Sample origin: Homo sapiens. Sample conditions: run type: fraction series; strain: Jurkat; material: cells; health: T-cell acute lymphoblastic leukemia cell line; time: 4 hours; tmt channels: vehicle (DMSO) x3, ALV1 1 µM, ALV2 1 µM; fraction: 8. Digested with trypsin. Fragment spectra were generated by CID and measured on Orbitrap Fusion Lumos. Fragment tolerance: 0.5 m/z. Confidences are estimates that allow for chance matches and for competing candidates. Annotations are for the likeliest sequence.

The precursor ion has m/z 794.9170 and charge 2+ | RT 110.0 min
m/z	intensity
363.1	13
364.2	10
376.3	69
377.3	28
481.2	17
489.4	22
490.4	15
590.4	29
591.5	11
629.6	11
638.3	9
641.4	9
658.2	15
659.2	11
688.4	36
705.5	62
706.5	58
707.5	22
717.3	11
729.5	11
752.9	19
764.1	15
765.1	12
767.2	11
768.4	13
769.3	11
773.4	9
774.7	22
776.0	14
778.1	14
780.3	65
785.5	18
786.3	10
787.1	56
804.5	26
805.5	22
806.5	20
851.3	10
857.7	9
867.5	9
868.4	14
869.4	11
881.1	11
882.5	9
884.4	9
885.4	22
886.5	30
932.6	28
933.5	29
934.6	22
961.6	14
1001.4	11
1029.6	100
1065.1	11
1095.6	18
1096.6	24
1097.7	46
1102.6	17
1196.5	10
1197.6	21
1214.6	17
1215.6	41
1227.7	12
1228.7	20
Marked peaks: 376.3 = y1 +K[TMT6plex] | 489.4 = y2 +L | 590.4 = y3 +T | 705.5 = y4 +D | 804.5 = y5 +V | 932.6 = y6 +Q | 1095.6 = y7 +Y | 363.1 = b3 +TNF | 884.4 = b7 | 1196.5 = b10-NH3 | 591.5 = y3 M+1
Ranked matches:
1) TNFMYQVDTLK[TMT6plex], probability 99%
PTMs: a TMT 6/10/11-plex tag on K11 | Elemental formula: C69[13C]4H114N15[15N]O21S | Precursor mass error: +1.6 ppm | Bond coverage: 8 of 10 | From protein: Leucine-rich repeat flightless-interacting protein 1 (LRRFIP1, Q32MZ4) | Measured neutral mass: 1587.819 Da